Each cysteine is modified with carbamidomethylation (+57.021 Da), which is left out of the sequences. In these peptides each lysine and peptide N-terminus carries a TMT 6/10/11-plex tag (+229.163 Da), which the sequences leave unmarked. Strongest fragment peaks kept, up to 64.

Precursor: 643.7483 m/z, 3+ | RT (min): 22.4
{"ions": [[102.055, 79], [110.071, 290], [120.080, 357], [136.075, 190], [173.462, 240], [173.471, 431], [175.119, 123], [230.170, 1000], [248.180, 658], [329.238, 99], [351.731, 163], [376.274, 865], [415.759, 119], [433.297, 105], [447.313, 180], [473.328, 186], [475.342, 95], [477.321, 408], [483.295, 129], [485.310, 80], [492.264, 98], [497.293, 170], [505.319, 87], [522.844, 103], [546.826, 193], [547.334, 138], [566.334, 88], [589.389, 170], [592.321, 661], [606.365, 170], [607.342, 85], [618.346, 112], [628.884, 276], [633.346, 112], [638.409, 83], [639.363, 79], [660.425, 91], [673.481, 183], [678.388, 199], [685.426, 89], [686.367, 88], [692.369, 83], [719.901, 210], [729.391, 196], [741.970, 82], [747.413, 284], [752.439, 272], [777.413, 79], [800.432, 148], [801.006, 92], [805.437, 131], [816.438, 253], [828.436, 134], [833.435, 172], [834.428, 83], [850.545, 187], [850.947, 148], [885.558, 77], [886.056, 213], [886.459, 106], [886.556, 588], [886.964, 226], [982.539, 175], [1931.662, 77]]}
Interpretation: unassigned
Measured neutral mass: 1928.223 Da

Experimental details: Organism: Thermochaetoides thermophila. Conditions of this sample: strain: CGMCC 3.17990; material: mycelium; medium: CCM medium; time: 3 days growth; temperature: 30, 50 and 55 °C mixed in one TMT set; fraction: 4. Digestion of the proteins employed trypsin. The fragmentation method was HCD, and the measurements were made on Q Exactive Plus.